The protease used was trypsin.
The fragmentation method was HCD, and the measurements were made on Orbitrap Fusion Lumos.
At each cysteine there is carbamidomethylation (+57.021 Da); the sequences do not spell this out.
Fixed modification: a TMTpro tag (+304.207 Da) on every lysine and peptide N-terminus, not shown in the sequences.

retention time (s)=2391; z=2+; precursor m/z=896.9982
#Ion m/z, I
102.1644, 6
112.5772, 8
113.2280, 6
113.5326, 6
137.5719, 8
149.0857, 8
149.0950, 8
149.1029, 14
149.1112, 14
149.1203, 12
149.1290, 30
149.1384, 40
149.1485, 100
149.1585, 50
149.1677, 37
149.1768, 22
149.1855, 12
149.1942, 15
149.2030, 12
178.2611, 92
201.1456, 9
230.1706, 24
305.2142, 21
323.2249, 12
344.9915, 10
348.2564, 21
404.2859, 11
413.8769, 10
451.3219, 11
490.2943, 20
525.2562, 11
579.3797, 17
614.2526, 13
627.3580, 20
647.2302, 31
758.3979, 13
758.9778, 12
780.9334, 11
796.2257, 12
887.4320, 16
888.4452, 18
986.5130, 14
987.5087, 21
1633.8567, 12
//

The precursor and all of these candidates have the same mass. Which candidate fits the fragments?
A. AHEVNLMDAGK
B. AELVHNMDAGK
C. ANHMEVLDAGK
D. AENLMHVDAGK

Answer: C (ANHMEVLDAGK).

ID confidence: 99%
Labelled peaks: 305.21 (whole tag) | 348.26 (a1) | 451.32 (y1) | 490.29 (b2) | 579.38 (y3) | 627.36 (b3) | 758.40 (b4) | 887.43 (b5) | 986.51 (b6)